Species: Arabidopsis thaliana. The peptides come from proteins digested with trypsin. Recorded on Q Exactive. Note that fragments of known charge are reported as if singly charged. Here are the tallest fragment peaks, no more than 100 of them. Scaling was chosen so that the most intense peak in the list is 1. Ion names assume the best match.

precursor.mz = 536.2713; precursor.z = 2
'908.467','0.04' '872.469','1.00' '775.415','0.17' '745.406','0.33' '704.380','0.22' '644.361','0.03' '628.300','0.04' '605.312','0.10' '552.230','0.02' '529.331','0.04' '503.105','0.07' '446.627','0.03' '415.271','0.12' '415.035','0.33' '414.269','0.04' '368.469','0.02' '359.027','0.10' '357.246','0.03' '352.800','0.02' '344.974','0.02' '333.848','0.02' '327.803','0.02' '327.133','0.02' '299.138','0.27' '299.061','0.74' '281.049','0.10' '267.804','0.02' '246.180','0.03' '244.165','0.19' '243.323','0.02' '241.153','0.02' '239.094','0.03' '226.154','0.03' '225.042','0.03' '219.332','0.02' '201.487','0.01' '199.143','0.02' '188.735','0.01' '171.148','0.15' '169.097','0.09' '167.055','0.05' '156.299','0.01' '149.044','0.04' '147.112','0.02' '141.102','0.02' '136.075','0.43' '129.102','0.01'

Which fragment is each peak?
129.102 [y1-H2O]; 136.075 [imm Y]; 147.112 [y1]; 226.154 [y2-H2O]; 244.165 [y2]; 299.138 [a2]; 327.133 [b2]; 357.246 [y3]; 529.331 [y5]; 644.361 [y6]; 745.406 [y7]; 908.467 [y8]

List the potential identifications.
YYTDTALPK [99%]

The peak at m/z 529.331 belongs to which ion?
The peak at m/z 529.331 is the ion y5, which here means the last 5 residues (TALPK), charge 1+.

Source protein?
Protein REDUCED CHLOROPLAST COVERAGE 2 (REC2, F4JKH6), residues 706 to 714 (other genes whose proteins hold it: 4).

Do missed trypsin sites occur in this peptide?
No, none.